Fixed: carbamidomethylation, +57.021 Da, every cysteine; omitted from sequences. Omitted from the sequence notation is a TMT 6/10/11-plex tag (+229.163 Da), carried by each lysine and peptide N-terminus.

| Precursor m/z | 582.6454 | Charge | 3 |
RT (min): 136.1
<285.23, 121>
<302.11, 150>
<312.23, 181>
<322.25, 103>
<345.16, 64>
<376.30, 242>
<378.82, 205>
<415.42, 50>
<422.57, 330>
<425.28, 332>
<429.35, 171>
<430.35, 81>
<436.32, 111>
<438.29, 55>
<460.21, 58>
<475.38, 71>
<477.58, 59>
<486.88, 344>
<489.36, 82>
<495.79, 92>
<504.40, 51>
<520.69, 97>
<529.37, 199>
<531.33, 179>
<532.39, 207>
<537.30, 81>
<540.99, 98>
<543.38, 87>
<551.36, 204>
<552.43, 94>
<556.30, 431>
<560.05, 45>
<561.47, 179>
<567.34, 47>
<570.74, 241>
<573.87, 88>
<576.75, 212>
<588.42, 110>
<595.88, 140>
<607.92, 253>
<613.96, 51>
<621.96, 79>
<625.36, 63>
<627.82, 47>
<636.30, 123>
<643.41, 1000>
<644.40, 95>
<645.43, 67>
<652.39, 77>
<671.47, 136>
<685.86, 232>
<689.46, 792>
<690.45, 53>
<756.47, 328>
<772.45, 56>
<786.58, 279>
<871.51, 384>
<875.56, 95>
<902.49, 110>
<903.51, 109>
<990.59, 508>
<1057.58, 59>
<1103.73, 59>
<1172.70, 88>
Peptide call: SLTGTWDLSMLHR (99%)
Modified residues: only the fixed ones
Theoretical neutral mass: 1744.9133 Da
Error: +0.6 ppm
Explained intensity: 64%
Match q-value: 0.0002
Protein match: Epididymis-specific alpha-mannosidase (MAN2B2, Q9Y2E5)
Location: 954-966
Protein's organism: Homo sapiens
Measured neutral mass: 1744.914 Da
Order taken from the database: S1-T3
Fragment assignments:
y2	312.23
y5++	322.25
y6++	378.82
y3	425.28
b6-H2O++	429.35
y7++	436.32
b6++	438.29
b7-H2O++	486.88
b7++	495.79
y8++	529.37
b3	531.33
b8-H2O++	543.38
y4	556.30
parent-H2O+++	576.75
b4	588.42
b9++	595.88
y5-H2O	625.36
y5	643.41
y5 13C	644.40
b10-H2O++	652.39
b5-H2O	671.47
b5	689.46
b5 13C	690.45
y6	756.47
b12++	786.58
y7	871.51
b6	875.56
b7	990.59
y8	1057.58
b8	1103.73
b9-H2O	1172.70

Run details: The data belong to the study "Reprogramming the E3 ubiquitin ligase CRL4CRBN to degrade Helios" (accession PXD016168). The sample is from Homo sapiens. Experimental condition: run type: fraction series; strain: Jurkat; material: cells; health: T-cell acute lymphoblastic leukemia cell line; time: 4 hours; tmt channels: vehicle (DMSO) x3, ALV1 1 µM, ALV2 1 µM; fraction: 24. Cleavage enzyme: trypsin. Instrument: Orbitrap Fusion Lumos (fragmentation by CID). Expect fragment mass errors of up to 0.5 m/z.